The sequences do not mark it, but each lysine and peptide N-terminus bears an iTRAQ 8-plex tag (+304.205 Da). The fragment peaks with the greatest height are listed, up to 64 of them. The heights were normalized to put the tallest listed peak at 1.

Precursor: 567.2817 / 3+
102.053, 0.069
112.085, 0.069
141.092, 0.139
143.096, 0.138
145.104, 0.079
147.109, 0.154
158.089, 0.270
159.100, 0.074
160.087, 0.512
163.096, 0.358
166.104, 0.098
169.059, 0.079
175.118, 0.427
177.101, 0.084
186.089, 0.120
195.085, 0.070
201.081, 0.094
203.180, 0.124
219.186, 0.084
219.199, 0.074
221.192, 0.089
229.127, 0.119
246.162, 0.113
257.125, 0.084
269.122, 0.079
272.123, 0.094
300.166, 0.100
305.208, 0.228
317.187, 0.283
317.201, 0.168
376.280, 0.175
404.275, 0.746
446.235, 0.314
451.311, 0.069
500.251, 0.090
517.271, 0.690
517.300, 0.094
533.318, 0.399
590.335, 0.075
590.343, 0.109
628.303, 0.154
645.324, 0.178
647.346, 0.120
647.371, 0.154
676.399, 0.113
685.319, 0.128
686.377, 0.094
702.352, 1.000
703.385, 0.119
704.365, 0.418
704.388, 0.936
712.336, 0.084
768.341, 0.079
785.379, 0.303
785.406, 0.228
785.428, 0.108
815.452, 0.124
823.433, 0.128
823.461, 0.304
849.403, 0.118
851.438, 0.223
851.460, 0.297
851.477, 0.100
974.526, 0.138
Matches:
1. VEGGGFM[Oxidation]GQAEAAR 99%
Molecular formula: C64[13C]7H114N21[15N]O24S
Monoisotopic mass: 1698.8302 Da
Precursor error: -4.1 ppm
Share of listed intensity explained: 53%
Bond coverage: 12 of 13
Protein's organism: Thermococcus eurythermalis
Residues the ladder does not order: none
Fragment matches:
102.053, 0.069 [imm. E]
112.085, 0.069 [none]
141.092, 0.139 [none]
143.096, 0.138 [none]
145.104, 0.079 [none]
147.109, 0.154 [none]
158.089, 0.270 [none]
159.100, 0.074 [y3++]
160.087, 0.512 [none]
163.096, 0.358 [none]
166.104, 0.098 [none]
169.059, 0.079 [none]
175.118, 0.427 [y1]
177.101, 0.084 [none]
186.089, 0.120 [none]
195.085, 0.070 [none]
201.081, 0.094 [none]
203.180, 0.124 [none]
219.186, 0.084 [none]
219.199, 0.074 [none]
221.192, 0.089 [none]
229.127, 0.119 [y2-NH3]
246.162, 0.113 [none]
257.125, 0.084 [internal-GQA]
269.122, 0.079 [none]
272.123, 0.094 [internal-AEA]
300.166, 0.100 [y3-NH3]
305.208, 0.228 [none]
317.187, 0.283 [none]
317.201, 0.168 [none]
376.280, 0.175 [a1]
404.275, 0.746 [b1]
446.235, 0.314 [y4]
451.311, 0.069 [none]
500.251, 0.090 [y5-NH3]
517.271, 0.690 [y5]
517.300, 0.094 [none]
533.318, 0.399 [b2]
590.335, 0.075 [none]
590.343, 0.109 [b3]
628.303, 0.154 [y6-NH3]
645.324, 0.178 [y6]
647.346, 0.120 [none]
647.371, 0.154 [b4]
676.399, 0.113 [none]
685.319, 0.128 [y7-NH3]
686.377, 0.094 [b5-H2O]
702.352, 1.000 [y7]
703.385, 0.119 [none]
704.365, 0.418 [none]
704.388, 0.936 [b5]
712.336, 0.084 [none]
768.341, 0.079 [none]
785.379, 0.303 [none]
785.406, 0.228 [none]
785.428, 0.108 [none]
815.452, 0.124 [none]
823.433, 0.128 [none]
823.461, 0.304 [a6]
849.403, 0.118 [y8]
851.438, 0.223 [none]
851.460, 0.297 [b6]
851.477, 0.100 [none]
974.526, 0.138 [none]

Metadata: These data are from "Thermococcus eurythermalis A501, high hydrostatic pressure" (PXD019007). The sample is from Thermococcus eurythermalis. Quantitative proteomics of the hyperthermophilic, piezophilic archaeon Thermococcus eurythermalis A501 under extreme stresses, here high hydrostatic pressure. Cells grown at 40 MPa (at 85°C and 95°C) were compared with the optimal condition (85°C, pH 7, 2.3% NaCl, 10 MPa), using quadruplicate cultures and 8-plex iTRAQ labelling. Cells lysed in urea/thiourea/CHAPS, reduced, alkylated, acetone precipitated, trypsin digested, 8-plex iTRAQ labelled, pooled, SCX fractionated into 20 fractions; nano-LC C18 35 min gradient, TripleTOF 5600 IDA. Experimental condition: strain: A501; material: cells; medium: Thermococcales rich medium; genome: CP008887-CP008888. The digest was prepared with trypsin. MS used: TripleTOF 5600.